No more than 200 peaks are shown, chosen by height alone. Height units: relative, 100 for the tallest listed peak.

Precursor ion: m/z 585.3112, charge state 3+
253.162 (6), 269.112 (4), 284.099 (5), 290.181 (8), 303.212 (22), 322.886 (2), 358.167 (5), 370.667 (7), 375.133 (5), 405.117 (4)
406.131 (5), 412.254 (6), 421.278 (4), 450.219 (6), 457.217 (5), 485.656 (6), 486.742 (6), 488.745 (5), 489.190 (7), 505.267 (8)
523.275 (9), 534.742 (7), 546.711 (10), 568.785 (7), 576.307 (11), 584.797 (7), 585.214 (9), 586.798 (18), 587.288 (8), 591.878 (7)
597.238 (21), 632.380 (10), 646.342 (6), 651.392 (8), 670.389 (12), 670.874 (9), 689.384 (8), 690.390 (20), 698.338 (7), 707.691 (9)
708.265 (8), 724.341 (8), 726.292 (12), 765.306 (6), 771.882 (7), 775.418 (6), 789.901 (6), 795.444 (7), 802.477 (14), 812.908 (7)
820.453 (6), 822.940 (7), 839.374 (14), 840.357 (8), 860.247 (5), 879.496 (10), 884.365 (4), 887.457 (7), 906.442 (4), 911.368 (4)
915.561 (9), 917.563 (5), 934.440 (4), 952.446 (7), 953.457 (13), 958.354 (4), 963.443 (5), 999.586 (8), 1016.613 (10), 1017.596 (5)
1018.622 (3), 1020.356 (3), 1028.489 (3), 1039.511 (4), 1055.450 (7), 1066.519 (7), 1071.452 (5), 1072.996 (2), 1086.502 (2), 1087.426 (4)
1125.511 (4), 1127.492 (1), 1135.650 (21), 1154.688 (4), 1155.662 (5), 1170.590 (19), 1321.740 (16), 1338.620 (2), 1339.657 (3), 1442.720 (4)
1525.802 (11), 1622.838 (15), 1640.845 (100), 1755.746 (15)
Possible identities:
- IN[+0.9840]GEWHTIILASDKR, 85%
Formula: C78H124N22O24
Calculated mass: 1752.9159 Da
Precursor mass error: -2.3 ppm
Backbone bonds with an ion: 10 of 14
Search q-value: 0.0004
Order taken from the database: G3-E4, W5-H6, S12-D13, K14-R15
Fragment ions: 269.112 (b3-NH3) | 303.212 (y2) | 505.267 (y4) | 576.307 (y5) | 670.389 (y11 2+) | 689.384 (y6) | 802.477 (y7) | 839.374 (b7) | 915.561 (y8) | 934.440 (b8-H2O) | 952.446 (b8) | 999.586 (y9-NH3) | 1016.613 (y9) | 1135.650 (y10-H2O) | 1321.740 (y11-H2O) | 1525.802 (y13) | 1622.838 (y14-H2O) | 1640.845 (y14)

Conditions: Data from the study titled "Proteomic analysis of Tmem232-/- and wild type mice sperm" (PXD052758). Sample source (organism): Mus musculus. The sample: material: sperm from caudal epididymis; time: 8 weeks old; multiplexed genotypes: Tmem232 knockout and wild type. Peptides were generated by digestion with trypsin. Mass spectrometer: timsTOF Pro. These are deconvoluted peaks, so an ion of higher charge, the precursor included, can appear at its 1+ m/z.